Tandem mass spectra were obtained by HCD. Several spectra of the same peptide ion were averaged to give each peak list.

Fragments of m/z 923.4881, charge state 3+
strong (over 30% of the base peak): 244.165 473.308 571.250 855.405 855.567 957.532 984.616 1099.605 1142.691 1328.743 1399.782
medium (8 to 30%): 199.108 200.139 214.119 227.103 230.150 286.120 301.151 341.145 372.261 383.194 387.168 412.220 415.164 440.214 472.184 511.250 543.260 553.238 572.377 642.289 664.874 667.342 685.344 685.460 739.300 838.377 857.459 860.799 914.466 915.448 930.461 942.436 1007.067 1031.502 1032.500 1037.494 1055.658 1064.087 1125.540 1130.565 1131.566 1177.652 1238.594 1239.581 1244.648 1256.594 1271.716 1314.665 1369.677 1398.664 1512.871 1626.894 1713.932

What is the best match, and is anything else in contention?
MGPEGVANVSLSNIAGESAEGLLVTKPK
Conf.: very high
Runners-up: -

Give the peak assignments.
y2 (244.17) | y3 (372.26) | y4 (473.31) | y5 (572.38) | y6 (685.46) | y8 (855.57) | y9 (984.62) | y12 (1271.72) | y13 (1328.74) | y13 2+ (664.87) | y14 (1399.78) | y15 (1512.87) | y16 (1626.89) | y17 (1713.93) | y19 2+ (957.53) | y20 2+ (1007.07) | y21 2+ (1064.09) | y22 2+ (1099.61) | y24 2+ (1177.65) | y26 3+ (860.80) | b3 (286.12) | b4 (415.16) | b5 (472.18) | b6 (571.25) | b7 (642.29) | b9 (855.41) | b10 (942.44) | b13 (1256.59) | b14 (1369.68) | b6-H2O (553.24) | b9-NH3 (838.38) | b13-H2O (1238.59) | b13-NH3 (1239.58) | a4 (387.17) | a6 (543.26) | int(PE-CO) (199.11) | int(NV) (214.12) | int(PE) (227.10) | int(TK) (230.15) | int(NVS) (301.15) | int(GPEG) (341.15) | int(PEGV) (383.19)